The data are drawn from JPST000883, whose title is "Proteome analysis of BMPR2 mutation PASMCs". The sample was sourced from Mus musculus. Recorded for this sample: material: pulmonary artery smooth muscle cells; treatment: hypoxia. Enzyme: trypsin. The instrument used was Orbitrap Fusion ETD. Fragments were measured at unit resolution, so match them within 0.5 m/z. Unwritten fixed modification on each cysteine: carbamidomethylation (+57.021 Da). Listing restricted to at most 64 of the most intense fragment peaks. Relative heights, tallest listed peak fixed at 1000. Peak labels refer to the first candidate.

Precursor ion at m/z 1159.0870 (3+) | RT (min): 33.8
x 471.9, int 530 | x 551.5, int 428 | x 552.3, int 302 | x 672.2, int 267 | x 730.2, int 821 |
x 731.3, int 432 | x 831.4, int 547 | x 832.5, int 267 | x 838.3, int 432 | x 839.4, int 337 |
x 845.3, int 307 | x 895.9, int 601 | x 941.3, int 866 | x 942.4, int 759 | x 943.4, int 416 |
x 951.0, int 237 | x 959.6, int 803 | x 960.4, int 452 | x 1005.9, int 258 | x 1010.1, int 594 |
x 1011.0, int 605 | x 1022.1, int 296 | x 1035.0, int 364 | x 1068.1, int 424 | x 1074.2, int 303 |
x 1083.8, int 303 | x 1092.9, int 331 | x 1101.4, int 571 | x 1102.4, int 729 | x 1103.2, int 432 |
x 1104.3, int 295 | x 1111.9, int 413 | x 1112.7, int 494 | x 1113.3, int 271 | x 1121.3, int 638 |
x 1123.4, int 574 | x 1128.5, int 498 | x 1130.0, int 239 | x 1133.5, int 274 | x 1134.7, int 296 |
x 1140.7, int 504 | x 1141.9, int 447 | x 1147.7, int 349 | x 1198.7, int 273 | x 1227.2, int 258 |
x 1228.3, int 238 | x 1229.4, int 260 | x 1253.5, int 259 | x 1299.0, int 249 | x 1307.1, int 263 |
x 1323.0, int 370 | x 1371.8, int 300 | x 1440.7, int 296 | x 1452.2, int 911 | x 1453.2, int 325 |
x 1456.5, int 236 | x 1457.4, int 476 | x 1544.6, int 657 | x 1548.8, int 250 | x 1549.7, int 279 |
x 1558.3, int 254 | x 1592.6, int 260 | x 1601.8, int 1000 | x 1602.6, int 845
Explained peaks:
672.2,y12++
730.2,y7
731.3,y7 13C
838.3,y15++
845.3,y8
895.9,y16++
951.0,y18-H2O++
1022.1,b8
1083.8,y20++
1102.4,y10
1103.2,y10 13C
1112.7,y21++
1123.4,b20++
1299.0,y24-NH3++ or y24-H2O++
1307.1,b23-H2O++
1371.8,y25++
1452.2,y26++
1456.5,b12
1544.6,y28++
1592.6,y29-H2O++
1601.8,y29++
Peptide matches:
1. CLNGQCECDDGFTGADCGDLQCPN(deam)GCSGHGR, likely
Measured neutral mass: 3474.239 Da